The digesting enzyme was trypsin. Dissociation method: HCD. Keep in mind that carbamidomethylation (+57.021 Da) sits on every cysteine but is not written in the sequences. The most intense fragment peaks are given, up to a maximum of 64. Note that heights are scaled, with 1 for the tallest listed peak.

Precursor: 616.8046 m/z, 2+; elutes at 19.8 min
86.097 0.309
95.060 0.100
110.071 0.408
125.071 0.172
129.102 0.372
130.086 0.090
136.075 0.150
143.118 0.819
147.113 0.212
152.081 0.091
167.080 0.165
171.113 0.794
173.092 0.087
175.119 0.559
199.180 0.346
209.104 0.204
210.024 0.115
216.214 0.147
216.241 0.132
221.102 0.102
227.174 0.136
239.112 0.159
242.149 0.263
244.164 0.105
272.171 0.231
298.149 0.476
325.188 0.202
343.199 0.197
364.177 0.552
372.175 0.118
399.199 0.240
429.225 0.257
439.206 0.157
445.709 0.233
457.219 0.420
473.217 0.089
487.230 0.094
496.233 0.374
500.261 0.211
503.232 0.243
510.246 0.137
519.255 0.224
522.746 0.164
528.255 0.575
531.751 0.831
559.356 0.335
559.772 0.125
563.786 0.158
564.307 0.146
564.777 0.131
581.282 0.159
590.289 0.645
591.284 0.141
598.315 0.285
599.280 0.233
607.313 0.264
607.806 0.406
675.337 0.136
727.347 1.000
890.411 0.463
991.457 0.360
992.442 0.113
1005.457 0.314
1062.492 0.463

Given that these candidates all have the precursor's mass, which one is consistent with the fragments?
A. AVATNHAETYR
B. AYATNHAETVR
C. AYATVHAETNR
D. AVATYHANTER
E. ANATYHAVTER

D, namely AVATYHANTER.

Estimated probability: 99%
Identified fragments:
mz,ion
110.071,H immonium
136.075,Y immonium
143.118,a2
171.113,b2
173.092,int. AT
175.119,y1
209.104,int. HA
242.149,b3
325.188,b4-H2O
343.199,b4
364.177,y6++
445.709,y7++
473.217,int. ATYH
487.230,y8-H2O++
496.233,y8++
519.255,y4
522.746,y9-H2O++
531.751,y9++
581.282,y10++
590.289,y5
727.347,y6
890.411,y7
991.457,y8
1062.492,y9